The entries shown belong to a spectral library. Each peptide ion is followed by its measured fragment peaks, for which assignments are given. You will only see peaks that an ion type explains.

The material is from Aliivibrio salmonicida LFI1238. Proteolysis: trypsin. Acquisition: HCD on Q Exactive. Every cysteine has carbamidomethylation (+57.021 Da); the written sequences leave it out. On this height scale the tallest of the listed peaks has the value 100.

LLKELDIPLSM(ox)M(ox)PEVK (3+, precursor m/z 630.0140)
mz[130.0863]=41 y1-NH3
mz[147.1128]=57 y1
mz[169.1335]=14 b3-H2O²⁺
mz[199.1805]=44 a2
mz[227.1753]=24 b2
mz[246.1811]=51 y2
mz[298.1759]=16 internal PLS
mz[326.1710]=29 internal DIP
mz[358.1606]=16 internal ELD
mz[371.2286]=18 internal LKE
mz[472.2767]=66 y4
mz[473.2053]=17 internal M(ox)PEV
mz[484.3130]=24 b4
mz[486.2557]=38 internal KELD
mz[500.2626]=33 y9-CH4SO²⁺
mz[532.2618]=58 y9²⁺
mz[597.3966]=25 b5
mz[619.3116]=22 y5
mz[702.3472]=18 y6-CH4SO
mz[712.4236]=90 b6
mz[766.3467]=17 y6
mz[789.3799]=100 y7-CH4SO
mz[807.4970]=15 b7-H2O
mz[825.5074]=75 b7
mz[853.3779]=81 y7
mz[902.4650]=35 y8-CH4SO
mz[966.4631]=26 y8
mz[999.5181]=38 y9-CH4SO
mz[1063.5155]=25 y9
ID confidence: confident